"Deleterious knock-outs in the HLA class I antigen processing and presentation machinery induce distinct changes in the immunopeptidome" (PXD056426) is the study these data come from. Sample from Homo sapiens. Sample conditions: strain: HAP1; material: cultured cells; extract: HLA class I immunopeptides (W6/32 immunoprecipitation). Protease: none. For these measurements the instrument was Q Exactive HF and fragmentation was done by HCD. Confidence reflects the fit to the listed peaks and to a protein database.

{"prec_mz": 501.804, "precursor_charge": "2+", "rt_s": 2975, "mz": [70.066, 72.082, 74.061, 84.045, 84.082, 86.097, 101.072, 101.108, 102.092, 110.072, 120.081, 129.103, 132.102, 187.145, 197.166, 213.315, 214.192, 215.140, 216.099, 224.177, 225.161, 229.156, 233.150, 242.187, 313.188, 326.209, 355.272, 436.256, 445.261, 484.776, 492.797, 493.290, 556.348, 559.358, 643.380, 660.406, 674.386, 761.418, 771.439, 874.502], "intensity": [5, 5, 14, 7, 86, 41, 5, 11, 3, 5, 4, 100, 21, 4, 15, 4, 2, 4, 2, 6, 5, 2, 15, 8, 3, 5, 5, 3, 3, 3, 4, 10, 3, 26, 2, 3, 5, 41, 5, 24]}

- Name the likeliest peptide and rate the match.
  KLLSNSQTL-[-0.9840]
ID confidence: 99%

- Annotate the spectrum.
  74.061 is Imm-T, 84.045 is Imm-Q-NH3, 84.082 is Imm-K-NH3, 86.097 is Imm-L/I, 101.072 is Imm-Q, 101.108 is a1+, 214.192 is a2+, 224.177 is b2-H2O+, 225.161 is b2-NH3+, 242.187 is b2+, 313.188 is b6-H2O++, 355.272 is b3+, 492.797 is prec-H2O++, 493.290 is prec-NH3++, 556.348 is b5+, 643.380 is b6+, 761.418 is y7+, 771.439 is b7+, 874.502 is y8+